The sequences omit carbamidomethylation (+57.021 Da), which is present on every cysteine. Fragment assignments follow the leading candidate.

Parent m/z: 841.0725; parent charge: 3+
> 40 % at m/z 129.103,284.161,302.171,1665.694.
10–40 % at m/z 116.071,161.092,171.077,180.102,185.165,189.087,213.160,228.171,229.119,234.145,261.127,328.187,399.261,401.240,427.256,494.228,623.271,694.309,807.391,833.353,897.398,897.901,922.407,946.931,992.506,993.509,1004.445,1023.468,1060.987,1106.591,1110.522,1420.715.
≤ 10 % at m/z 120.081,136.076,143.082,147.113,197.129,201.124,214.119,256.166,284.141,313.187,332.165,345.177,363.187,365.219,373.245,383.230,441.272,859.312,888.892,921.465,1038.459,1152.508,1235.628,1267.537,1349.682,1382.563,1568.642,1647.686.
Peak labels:
  129.103 y1-18
  147.113 y1
  161.092 a2
  171.077 b2-18
  185.165 int. IV-28
  189.087 b2
  201.124 int. LD-28
  213.160 int. IV
  228.171 int. VK
  229.119 int. LD
  234.145 y2
  284.141 int. PW
  284.161 b3-18
  302.171 b3
  328.187 int. VLD
  345.177 y3-18
  363.187 y3
  373.245 a4
  383.230 b4-18
  401.240 b4
  427.256 int. VLDV
  441.272 int. IVLD
  494.228 y4
  623.271 y5
  694.309 y6
  807.391 y7
  833.353 y14(2+)
  888.892 y15-17(2+)
  897.398 y15(2+)
  897.901 y15(2+)+i
  946.931 y16(2+)
  1004.445 y17(2+)
  1023.468 y9
  1060.987 y18(2+)
  1110.522 y19(2+)
  1152.508 y10
  1267.537 y11
  1382.563 y12
  1568.642 y13
  1647.686 y14-18
  1665.694 y14
Proposed peptide: STIVLDVKPWDDETDLAEMESK
Assignment confidence: 99%
Not ruled out: n/a
Precursor error: +0.6 ppm
Share of listed intensity explained: 77%
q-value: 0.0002
Source protein: Elongation factor 1-delta-like isoform X1 (LOC116290423, A0A6P8HL25)
Protein positions: 194-215
Precursor neutral mass: 2520.196 Da
Order not fixed by the main ion series: S1-T2, T14-D15

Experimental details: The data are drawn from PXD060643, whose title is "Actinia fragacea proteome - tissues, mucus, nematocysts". The analysed material came from Actinia fragacea. Sample details: extract: SDT buffer protein extract, trypsin digest. Cleaved with trypsin. Spectra were acquired by HCD fragmentation; the instrument was Q Exactive HF.